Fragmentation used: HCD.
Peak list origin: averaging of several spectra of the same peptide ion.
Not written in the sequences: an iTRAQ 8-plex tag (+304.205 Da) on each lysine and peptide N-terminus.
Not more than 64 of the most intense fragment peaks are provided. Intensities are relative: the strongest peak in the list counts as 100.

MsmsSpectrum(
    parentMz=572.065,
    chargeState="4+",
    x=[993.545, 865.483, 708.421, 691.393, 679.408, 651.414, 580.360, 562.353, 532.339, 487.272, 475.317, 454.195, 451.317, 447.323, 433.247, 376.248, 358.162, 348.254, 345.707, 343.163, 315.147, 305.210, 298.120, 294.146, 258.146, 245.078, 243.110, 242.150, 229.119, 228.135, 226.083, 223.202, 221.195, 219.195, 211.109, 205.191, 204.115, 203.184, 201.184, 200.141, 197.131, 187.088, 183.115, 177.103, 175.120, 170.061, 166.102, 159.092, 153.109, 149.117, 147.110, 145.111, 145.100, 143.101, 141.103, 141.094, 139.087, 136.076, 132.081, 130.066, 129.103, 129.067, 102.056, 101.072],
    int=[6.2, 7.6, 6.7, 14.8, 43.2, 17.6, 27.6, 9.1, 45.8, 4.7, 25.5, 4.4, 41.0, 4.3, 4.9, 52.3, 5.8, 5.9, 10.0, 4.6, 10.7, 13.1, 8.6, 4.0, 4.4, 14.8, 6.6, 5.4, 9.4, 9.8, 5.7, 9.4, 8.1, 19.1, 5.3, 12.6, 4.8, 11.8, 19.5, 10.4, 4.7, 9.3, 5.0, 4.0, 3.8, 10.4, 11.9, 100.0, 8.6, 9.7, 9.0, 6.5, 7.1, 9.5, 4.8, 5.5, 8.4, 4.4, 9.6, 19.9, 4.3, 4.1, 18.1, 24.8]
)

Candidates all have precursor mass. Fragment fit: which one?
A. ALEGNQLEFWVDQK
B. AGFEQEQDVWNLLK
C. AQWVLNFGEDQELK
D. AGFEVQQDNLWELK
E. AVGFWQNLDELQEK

Answer: E
Ion types: b and y; matched: 2 for A, 3 for B, 2 for C, 3 for D and 9 for E.

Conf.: 99%
Fragment ions: {"159.092": "W immonium", "376.248": "b1", "532.339": "b3", "679.408": "b4", "451.317": "y1", "580.360": "y2", "475.317": "b2", "101.072": "Q immonium", "102.056": "E immonium", "651.414": "a4", "691.393": "y3-NH3", "245.078": "int(DE)", "305.210": "tag ion", "315.147": "int(WQ)", "200.141": "int(NL-CO)", "345.707": "y3-H2O²⁺", "228.135": "int(NL)", "229.119": "int(LD)", "562.353": "y2-H2O", "865.483": "b5", "708.421": "y3", "243.110": "int(QN)", "993.545": "b6", "348.254": "a1", "358.162": "int(LDE)", "242.150": "int(LQ)", "343.163": "int(NLD)", "447.323": "a2"}